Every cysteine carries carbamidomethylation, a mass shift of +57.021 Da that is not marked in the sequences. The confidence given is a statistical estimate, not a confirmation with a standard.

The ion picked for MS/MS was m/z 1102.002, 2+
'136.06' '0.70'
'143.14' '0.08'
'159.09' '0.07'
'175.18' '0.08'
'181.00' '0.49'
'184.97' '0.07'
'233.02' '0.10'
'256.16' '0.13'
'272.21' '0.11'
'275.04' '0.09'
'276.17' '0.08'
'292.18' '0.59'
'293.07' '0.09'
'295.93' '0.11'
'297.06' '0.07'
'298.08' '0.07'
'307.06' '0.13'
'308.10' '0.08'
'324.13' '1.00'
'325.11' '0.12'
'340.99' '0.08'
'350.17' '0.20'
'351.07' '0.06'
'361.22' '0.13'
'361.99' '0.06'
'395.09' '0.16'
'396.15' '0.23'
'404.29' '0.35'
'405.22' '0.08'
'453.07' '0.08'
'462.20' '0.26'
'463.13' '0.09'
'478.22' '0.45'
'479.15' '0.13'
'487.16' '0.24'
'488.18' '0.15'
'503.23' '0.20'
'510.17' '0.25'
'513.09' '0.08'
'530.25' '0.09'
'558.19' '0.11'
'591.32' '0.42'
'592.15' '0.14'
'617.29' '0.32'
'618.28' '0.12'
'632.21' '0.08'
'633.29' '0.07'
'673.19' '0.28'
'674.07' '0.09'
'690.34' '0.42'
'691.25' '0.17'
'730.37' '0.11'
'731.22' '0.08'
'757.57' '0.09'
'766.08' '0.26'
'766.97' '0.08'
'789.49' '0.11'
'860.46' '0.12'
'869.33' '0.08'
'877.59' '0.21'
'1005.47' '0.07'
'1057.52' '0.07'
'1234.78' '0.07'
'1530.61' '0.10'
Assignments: 175.18 -> y1; 361.22 -> y2; 462.20 -> y3; 591.32 -> y4; 690.34 -> y5; 789.49 -> y6; 860.46 -> y7; 617.29 -> y11^2+; 766.08 -> y14^2+; 324.13 -> b2; 487.16 -> b3; 558.19 -> b4; 673.19 -> b5; 869.33 -> b7; 307.06 -> b2-NH3; 530.25 -> a4; 159.09 -> W immonium; 463.13 -> y3 isotope; 592.15 -> y4 isotope; 674.07 -> b5 isotope; 691.25 -> y5 isotope
ID: YCYADPVTGGMQAVVETWR 0.99
Theoretical neutral mass: 2201.9874 Da
Explained intensity: 41%
Bonds covered: 13 of 18
Observed mass: 2201.989 Da
Order taken from the database: Y1-C2, P6-V7, G9-Q12

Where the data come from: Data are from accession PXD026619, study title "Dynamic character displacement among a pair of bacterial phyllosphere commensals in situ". The study's record names Rhizobium sp. Leaf68 and Sphingomonas sp. Leaf257. The digestion used trypsin. Precursors were fragmented using HCD; instrument: Orbitrap Fusion. The fragment scans are low resolution (about ±0.5 m/z).